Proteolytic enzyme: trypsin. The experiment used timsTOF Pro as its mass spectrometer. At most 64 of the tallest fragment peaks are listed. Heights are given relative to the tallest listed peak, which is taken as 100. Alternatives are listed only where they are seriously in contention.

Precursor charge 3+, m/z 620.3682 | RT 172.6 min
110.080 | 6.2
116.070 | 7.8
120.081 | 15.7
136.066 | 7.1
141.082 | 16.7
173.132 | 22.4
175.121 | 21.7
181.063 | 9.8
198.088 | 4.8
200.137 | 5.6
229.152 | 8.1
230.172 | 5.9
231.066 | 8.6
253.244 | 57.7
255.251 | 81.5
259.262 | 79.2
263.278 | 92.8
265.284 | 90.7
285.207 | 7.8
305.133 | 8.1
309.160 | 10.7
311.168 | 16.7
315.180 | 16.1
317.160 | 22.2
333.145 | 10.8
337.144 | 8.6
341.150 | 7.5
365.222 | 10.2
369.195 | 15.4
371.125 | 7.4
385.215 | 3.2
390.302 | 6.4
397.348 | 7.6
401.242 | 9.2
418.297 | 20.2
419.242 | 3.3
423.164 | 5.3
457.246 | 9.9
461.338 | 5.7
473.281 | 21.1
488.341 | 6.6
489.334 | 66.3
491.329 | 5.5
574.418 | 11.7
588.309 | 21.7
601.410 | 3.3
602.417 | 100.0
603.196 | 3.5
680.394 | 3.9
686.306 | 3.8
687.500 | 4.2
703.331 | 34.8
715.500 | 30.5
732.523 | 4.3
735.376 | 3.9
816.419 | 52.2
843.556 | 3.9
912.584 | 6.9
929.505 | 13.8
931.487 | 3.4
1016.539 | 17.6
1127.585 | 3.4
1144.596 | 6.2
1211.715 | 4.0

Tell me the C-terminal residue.
Arginine, i.e. R.

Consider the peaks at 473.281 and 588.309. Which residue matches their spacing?
The interval measures 115.028 and matches aspartate (D), residue mass 115.027.

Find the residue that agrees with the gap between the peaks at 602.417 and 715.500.
The gap equals 113.083 and corresponds to leucine or isoleucine (L/I), which has a residue mass of 113.084.

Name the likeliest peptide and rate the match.
[+304.2071]-IALLQSLLDDANLR
Estimated probability: 0.99

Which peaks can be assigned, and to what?
m/z 175.121: y1
m/z 385.215: y3-NH3
m/z 390.302: a1
m/z 418.297: b1
m/z 461.338: a2
m/z 473.281: y4
m/z 489.334: b2
m/z 574.418: a3
m/z 588.309: y5
m/z 602.417: b3
m/z 686.306: y6-NH3
m/z 703.331: y6
m/z 715.500: b4
m/z 816.419: y7
m/z 843.556: b5
m/z 912.584: b6-H2O
m/z 929.505: y8
m/z 1016.539: y9
m/z 1144.596: y10

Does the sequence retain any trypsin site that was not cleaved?
Count: 0.

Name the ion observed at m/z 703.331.
The peak at m/z 703.331 is y6: the last 6 residues (DDANLR), charge 1+.

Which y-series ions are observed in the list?
y1, y4, y5, y6, y7, y8, y9 and y10.